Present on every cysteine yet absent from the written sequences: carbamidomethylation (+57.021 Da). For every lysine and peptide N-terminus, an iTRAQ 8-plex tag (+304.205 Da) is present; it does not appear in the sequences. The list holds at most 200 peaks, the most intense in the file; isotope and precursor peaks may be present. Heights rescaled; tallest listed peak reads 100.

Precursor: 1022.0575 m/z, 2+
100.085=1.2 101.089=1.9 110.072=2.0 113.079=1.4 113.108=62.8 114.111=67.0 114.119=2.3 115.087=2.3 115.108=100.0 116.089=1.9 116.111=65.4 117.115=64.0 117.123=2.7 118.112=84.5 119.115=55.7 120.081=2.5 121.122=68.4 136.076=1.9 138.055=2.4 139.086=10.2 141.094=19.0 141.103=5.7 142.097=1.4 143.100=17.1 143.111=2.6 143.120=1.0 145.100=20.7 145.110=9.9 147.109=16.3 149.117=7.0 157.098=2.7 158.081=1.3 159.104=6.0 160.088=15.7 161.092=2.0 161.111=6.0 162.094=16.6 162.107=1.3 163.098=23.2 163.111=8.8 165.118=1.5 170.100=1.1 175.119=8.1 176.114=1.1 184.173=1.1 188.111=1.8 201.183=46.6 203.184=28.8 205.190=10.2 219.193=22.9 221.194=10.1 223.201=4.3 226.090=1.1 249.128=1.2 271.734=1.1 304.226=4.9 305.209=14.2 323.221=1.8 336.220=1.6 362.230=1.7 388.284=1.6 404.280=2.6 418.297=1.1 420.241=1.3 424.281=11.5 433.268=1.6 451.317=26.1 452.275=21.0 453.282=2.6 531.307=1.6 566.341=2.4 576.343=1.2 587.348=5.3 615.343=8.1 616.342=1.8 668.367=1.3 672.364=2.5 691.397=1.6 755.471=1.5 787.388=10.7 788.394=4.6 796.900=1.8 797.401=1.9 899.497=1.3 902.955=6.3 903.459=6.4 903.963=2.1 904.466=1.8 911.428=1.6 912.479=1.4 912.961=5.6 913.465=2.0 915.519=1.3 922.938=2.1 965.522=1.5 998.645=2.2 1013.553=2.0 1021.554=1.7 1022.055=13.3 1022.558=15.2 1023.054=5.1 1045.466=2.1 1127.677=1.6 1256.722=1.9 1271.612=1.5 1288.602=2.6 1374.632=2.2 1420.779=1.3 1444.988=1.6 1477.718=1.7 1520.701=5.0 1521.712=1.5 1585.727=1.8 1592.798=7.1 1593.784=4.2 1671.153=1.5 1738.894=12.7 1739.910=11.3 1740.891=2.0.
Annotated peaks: 451.317 [y1] | 566.341 [y2] | 998.645 [y3] | 1127.677 [y4] | 1256.722 [y5] | 452.275 [b1] | 615.343 [b2] | 672.364 [b3] | 787.388 [b4] | 1045.466 [b6] | 1592.798 [b8] | 796.900 [b8^2] | 424.281 [a1] | 587.348 [a2] | 1013.553 [prec-NH3^2] | 1022.055 [prec^2] | 136.076 [immonium Y] | 305.209 [intact tag] | 113.108 [reporter ion] | 114.111 [reporter ion] | 114.119 [reporter ion] | 115.108 [reporter ion] | 116.111 [reporter ion] | 117.115 [reporter ion] | 117.123 [reporter ion] | 118.112 [reporter ion] | 119.115 [reporter ion] | 121.122 [reporter ion] | 453.282 [b1 isotope] | 616.342 [b2 isotope] | 788.394 [b4 isotope] | 797.401 [b8^2 isotope] | 1022.558 [prec^2 isotope] | 1023.054 [prec^2 2nd isotope]
First choice: FYGDEEKDK, secure, 99%
Mods: only the fixed ones
Theoretical neutral mass: 2042.1088 Da
Intensity explained: 62%
Cleavages seen: 8 of 8
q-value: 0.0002
Protein match: Calreticulin (CALR, P27797)
Neutral mass: 2042.100 Da
Order taken from the database: none

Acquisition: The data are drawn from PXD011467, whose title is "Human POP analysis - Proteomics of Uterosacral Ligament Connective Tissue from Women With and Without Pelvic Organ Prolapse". The analysed material came from Homo sapiens. Sample conditions: material: uterosacral ligament connective tissue. Protein digestion was performed with trypsin. Analysis was carried out on Q Exactive.